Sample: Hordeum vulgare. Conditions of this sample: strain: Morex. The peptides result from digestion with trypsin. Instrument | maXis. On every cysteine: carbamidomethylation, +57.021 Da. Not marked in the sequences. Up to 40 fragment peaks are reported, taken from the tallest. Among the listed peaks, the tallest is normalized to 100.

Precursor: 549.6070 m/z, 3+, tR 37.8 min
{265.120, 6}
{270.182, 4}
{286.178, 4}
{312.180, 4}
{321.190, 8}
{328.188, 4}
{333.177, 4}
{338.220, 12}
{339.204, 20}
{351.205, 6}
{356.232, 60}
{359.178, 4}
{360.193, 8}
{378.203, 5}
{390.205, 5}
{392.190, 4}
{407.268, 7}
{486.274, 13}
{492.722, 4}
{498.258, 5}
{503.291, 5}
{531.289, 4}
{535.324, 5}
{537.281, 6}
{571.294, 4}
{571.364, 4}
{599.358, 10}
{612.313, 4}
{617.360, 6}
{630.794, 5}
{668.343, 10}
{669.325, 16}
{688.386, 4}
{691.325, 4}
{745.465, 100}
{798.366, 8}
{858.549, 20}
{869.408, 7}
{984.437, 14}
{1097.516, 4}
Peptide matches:
1) TALTYIDAEGNWHR: very strong, 99%
Modifications: none
Formula: C73H107N21O23
Share of listed intensity explained: 17%
Cleavages seen: 10 of 13
Observed mass: 1645.799 Da
Residues whose order the peaks leave open: T1-L3, H13-R14
Annotation: 312.180 = y2; 498.258 = y3; 612.313 = y4; 669.325 = y5; 798.366 = y6; 869.408 = y7; 984.437 = y8; 492.722 = y8++; 1097.516 = y9; 630.794 = y10++; 286.178 = b3